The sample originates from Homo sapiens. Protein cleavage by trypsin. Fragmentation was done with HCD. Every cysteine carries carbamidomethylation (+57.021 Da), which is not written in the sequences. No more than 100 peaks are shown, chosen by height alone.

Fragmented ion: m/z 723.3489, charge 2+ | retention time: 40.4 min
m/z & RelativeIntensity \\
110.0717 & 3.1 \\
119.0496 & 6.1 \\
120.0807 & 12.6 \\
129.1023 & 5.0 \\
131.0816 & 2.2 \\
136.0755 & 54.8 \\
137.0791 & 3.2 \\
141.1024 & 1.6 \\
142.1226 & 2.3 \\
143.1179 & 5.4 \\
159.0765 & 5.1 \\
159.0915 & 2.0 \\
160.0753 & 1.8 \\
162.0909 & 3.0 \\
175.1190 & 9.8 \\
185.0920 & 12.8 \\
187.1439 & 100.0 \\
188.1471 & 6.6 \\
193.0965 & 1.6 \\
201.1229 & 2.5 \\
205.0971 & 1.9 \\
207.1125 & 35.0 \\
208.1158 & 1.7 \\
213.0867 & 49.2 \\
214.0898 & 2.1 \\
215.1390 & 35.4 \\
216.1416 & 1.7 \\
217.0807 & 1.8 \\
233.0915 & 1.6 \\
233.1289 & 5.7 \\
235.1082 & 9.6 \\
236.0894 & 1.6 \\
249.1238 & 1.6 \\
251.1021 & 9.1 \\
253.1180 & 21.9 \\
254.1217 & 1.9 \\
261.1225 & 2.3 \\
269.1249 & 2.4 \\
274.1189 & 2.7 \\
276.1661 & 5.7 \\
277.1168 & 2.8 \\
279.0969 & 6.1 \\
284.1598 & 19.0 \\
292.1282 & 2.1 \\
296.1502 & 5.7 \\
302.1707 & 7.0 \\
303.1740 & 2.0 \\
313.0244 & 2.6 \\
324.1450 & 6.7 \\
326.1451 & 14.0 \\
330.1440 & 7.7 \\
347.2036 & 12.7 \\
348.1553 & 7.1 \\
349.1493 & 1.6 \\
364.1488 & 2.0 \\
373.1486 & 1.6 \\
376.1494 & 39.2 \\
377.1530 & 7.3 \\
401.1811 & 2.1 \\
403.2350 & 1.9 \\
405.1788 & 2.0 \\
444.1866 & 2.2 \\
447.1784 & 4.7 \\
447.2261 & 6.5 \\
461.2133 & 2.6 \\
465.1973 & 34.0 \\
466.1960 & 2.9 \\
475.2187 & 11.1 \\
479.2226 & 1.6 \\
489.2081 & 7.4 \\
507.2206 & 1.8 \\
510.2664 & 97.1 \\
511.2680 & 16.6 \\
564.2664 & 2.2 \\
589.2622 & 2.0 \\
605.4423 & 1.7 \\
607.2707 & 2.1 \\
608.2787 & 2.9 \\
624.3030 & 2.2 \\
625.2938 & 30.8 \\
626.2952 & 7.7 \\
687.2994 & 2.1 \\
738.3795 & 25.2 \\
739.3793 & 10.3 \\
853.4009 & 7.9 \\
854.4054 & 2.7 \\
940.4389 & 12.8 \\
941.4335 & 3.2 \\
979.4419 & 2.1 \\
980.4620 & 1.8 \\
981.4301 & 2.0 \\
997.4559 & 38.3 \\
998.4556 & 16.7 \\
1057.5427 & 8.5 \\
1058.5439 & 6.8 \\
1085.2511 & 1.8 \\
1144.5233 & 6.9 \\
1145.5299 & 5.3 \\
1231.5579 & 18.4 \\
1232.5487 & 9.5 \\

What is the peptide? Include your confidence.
{"TLSFGSDLN[Deamidated]YATR": "99%"}

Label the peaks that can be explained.
immonium F at 120.0807, immonium Y at 136.0755, immonium Y isotope at 137.0791, y1+ at 175.1190, a2+ at 187.1439, a2+ isotope at 188.1471, int LS at 201.1229, int FG at 205.0971, int SF-CO at 207.1125, int SF-CO isotope at 208.1158, b2+ at 215.1390, b2+ isotope at 216.1416, int SF at 235.1082, int N[Deamidated]Y-CO at 251.1021, int SFG-H2O at 274.1189, y2+ at 276.1661, int N[Deamidated]Y at 279.0969, b3-H2O+ at 284.1598, int SFG at 292.1282, b3+ at 302.1707, b3+ isotope at 303.1740, y3+ at 347.2036, y4+ at 510.2664, y4+ isotope at 511.2680, y5+ at 625.2938, y5+ isotope at 626.2952, y6+ at 738.3795, y6+ isotope at 739.3793, y7+ at 853.4009, y7+ isotope at 854.4054, y8+ at 940.4389, y9-H2O+ at 979.4419, y9+ at 997.4559, y9+ isotope at 998.4556, y10+ at 1144.5233, y10+ isotope at 1145.5299, y11+ at 1231.5579

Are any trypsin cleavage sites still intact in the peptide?
Missed cleavages: none.

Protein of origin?
Eukaryotic translation initiation factor 3 subunit A (EIF3A, Q14152), residues 490 to 502.